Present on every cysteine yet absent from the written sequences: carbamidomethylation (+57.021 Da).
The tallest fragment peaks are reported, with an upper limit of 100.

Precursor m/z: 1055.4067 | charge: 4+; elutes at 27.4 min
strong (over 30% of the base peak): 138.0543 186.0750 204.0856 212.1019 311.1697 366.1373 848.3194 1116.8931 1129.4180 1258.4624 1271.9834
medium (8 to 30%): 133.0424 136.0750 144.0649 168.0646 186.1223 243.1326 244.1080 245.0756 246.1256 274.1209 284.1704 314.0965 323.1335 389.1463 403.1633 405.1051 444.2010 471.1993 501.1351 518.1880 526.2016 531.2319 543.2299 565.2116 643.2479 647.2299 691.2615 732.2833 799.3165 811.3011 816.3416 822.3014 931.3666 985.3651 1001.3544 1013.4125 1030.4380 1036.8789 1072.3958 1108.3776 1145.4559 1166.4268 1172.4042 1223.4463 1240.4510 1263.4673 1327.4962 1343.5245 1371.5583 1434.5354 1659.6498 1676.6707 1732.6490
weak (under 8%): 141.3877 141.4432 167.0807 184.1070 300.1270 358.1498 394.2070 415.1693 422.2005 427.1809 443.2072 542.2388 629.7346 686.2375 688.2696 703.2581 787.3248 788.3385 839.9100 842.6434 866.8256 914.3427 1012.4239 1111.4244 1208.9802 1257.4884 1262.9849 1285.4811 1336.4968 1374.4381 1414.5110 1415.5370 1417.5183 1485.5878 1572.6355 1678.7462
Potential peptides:
1. GWNGQCLDVDECLEPNVCAN(-17.03)GDCSNLEGSYMCSCHK 70%
Peaks accounted for:
Imm-C(cam) 133.0424
Imm-Y 136.0750
internal PN-CO 184.1070
internal PN 212.1019
internal LE 243.1326
b2 244.1080
internal DE 245.0756
internal CL-CO 246.1256
internal CL 274.1209
y2 284.1704
internal NGQ 300.1270
internal PNV 311.1697
b3 358.1498
internal CLD 389.1463
internal ECL 403.1633
internal DEC 405.1051
b4 415.1693
y3 444.2010
internal PNVC 471.1993
internal DECL 518.1880
b5-NH3 526.2016
y4 531.2319
internal PNVCA 542.2388
b5 543.2299
y9^2 565.2116
y10^2 629.7346
b6-NH3 686.2375
y5 691.2615
b6 703.2581
b7-NH3 799.3165
b7 816.3416
y6 822.3014
y22^3 848.3194
y14^2 866.8256
b8-NH3 914.3427
b8 931.3666
y7 985.3651
y17^2 1001.3544
b9-H2O 1012.4239
b9-NH3 1013.4125
b9 1030.4380
y18^2 1036.8789
y8 1072.3958
y19-NH3^2 1108.3776
y19^2 1116.8931
y9 1129.4180
b10 1145.4559
y20^2 1166.4268
y21^2 1223.4463
y10-H2O 1240.4510
b11-NH3 1257.4884
y10 1258.4624
y22-NH3^2 1263.4673
y22^2 1271.9834
y23-H2O^2 1327.4962
y23^2 1336.4968
b12-NH3 1417.5183
b12 1434.5354
y12 1485.5878
b14 1676.6707
y14 1732.6490

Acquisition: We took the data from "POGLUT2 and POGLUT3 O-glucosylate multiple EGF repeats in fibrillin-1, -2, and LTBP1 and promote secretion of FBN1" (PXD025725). The sample is from Homo sapiens. Experimental condition: strain: HEK293T; material: recombinant protein purified from conditioned medium; genotype: wild type; protein: LTBP1. The digest was prepared with trypsin. Acquisition: HCD on Q Exactive.